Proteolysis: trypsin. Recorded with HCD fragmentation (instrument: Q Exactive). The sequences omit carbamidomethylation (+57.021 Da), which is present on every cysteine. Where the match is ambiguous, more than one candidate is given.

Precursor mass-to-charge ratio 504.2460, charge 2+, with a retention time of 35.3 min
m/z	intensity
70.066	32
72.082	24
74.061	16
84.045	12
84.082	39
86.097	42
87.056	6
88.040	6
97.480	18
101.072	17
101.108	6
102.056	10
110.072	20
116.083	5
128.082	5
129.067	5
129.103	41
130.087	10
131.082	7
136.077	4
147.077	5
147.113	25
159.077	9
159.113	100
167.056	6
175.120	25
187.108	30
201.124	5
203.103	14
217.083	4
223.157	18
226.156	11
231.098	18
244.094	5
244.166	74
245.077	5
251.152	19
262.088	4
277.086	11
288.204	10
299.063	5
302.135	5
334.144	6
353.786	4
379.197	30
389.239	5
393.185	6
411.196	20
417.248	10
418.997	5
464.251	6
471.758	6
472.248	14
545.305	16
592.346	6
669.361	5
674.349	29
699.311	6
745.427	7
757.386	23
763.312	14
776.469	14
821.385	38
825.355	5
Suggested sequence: SVM[Oxidation]EQEIR
How sure: confident, 99%
Lower-ranked matches: n/a
Modifications: oxidation on M3
Formula: C40H70N12O16S
Precursor error: +2.1 ppm
Matched intensity: 45%
Cleavages seen: 6 of 7
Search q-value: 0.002
Measured neutral mass: 1006.477 Da
Peak labels:
70.066	32	unassigned
72.082	24	immonium V
74.061	16	unassigned
84.045	12	immonium E-H2O
84.082	39	unassigned
86.097	42	immonium L/I
87.056	6	unassigned
88.040	6	unassigned
97.480	18	unassigned
101.072	17	immonium Q
101.108	6	unassigned
102.056	10	immonium E
110.072	20	unassigned
116.083	5	unassigned
128.082	5	unassigned
129.067	5	unassigned
129.103	41	unassigned
130.087	10	unassigned
131.082	7	unassigned
136.077	4	unassigned
147.077	5	unassigned
147.113	25	unassigned
159.077	9	unassigned
159.113	100	a(2)
167.056	6	unassigned
175.120	25	y(1)
187.108	30	b(2)
201.124	5	unassigned
203.103	14	unassigned
217.083	4	unassigned
223.157	18	unassigned
226.156	11	unassigned
231.098	18	unassigned
244.094	5	unassigned
244.166	74	unassigned
245.077	5	unassigned
251.152	19	unassigned
262.088	4	unassigned
277.086	11	unassigned
288.204	10	y(2)
299.063	5	unassigned
302.135	5	unassigned
334.144	6	b(3)
353.786	4	unassigned
379.197	30	y(6)-CH4SO 2+
389.239	5	unassigned
393.185	6	unassigned
411.196	20	y(6) 2+
417.248	10	y(3)
418.997	5	unassigned
464.251	6	unassigned
471.758	6	unassigned
472.248	14	precursor-CH4SO 2+
545.305	16	y(4)
592.346	6	unassigned
669.361	5	unassigned
674.349	29	y(5)
699.311	6	unassigned
745.427	7	unassigned
757.386	23	y(6)-CH4SO
763.312	14	unassigned
776.469	14	unassigned
821.385	38	y(6)
825.355	5	unassigned